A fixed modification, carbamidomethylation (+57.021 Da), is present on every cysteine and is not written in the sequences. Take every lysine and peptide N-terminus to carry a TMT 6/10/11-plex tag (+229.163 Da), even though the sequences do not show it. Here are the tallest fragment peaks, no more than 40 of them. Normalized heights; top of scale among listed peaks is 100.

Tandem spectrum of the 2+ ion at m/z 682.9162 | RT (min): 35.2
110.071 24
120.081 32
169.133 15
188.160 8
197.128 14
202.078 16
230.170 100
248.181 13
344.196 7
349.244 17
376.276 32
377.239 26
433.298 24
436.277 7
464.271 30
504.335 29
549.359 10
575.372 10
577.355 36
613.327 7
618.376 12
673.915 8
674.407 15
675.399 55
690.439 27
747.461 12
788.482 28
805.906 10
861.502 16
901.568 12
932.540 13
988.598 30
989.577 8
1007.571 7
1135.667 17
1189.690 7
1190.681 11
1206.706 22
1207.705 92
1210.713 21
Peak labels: 230.170 -> whole tag, 675.399 -> y5, 577.355 -> b3, 376.276 -> y1, 120.081 -> F immonium, 464.271 -> b2, 988.598 -> y8, 504.335 -> y3, 788.482 -> y6, 690.439 -> b4, 377.239 -> b1, 433.298 -> y2, 349.244 -> a1, 861.502 -> b6, 674.407 -> parent-NH3^2+, 932.540 -> b7, 747.461 -> b5, 901.568 -> y7, 618.376 -> y4, 549.359 -> a3, 673.915 -> parent-H2O^2+, 436.277 -> a2
Matches:
1. FSLLGNAGK (confidence 0.99)
Chemical formula: C57[13C]8H107N13[15N]2O16; Intensity explained: 65%; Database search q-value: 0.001; Protein: Alpha/beta hydrolase (EU348_06875, A0A411DKM3); Location: 170-178; Peptide ends: one end was not made by the enzyme; Stretches of unproven order: none

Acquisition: Sampled organism(s): Chryseobacterium sp. P567. Conditions of this sample: strain: WX1; material: cells; time: 24 h; medium: doxycycline degradation medium. Cleaved with trypsin. Fragmentation was carried out by HCD, with Orbitrap Exploris 480 as the instrument.